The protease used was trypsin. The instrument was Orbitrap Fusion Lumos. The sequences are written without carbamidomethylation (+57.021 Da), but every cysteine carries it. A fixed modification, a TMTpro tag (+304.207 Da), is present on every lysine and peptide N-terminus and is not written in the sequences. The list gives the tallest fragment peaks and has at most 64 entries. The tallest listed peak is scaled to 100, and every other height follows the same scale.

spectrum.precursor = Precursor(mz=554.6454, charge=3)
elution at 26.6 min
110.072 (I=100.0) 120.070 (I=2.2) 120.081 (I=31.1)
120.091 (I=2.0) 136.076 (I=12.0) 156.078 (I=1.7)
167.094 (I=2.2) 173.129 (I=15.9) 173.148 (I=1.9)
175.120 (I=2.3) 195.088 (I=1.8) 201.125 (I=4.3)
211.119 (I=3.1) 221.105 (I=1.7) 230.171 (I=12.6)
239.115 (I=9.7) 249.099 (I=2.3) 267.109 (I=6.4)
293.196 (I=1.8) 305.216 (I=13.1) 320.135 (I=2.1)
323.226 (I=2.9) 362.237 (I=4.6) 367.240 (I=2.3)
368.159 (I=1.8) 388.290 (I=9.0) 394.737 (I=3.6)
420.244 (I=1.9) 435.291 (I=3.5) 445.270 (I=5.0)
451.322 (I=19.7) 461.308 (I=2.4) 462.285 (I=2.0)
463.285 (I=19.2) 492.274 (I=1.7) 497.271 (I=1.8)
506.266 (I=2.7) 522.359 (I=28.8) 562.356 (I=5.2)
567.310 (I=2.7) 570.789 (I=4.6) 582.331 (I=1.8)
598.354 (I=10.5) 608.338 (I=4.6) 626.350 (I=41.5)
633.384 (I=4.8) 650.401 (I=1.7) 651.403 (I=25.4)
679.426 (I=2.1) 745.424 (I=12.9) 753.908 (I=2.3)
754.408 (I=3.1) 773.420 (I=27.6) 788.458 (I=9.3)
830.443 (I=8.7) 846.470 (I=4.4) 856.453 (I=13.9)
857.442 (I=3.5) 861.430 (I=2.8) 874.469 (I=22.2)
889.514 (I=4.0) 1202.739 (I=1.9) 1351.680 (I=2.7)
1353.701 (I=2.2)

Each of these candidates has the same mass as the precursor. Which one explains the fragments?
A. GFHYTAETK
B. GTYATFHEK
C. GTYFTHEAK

C fits best. The b and y ions that match come to 2 for A, 4 for B and 13 for C.

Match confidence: firm
Peak labels:
110.072,imm H
120.081,imm F
136.076,imm Y
211.119,internal-TH-CO
221.105,internal-TH-H2O
239.115,internal-TH
249.099,internal-HE-H2O
267.109,internal-HE
305.216,whole tag
362.237,b1
368.159,internal-THE
394.737,y4++
435.291,a2
451.322,y1
463.285,b2
506.266,b6++
522.359,y2
570.789,b7++
598.354,a3
608.338,b3-H2O
626.350,b3
651.403,y3
745.424,a4
773.420,b4
788.458,y4
846.470,a5
856.453,b5-H2O
874.469,b5
889.514,y5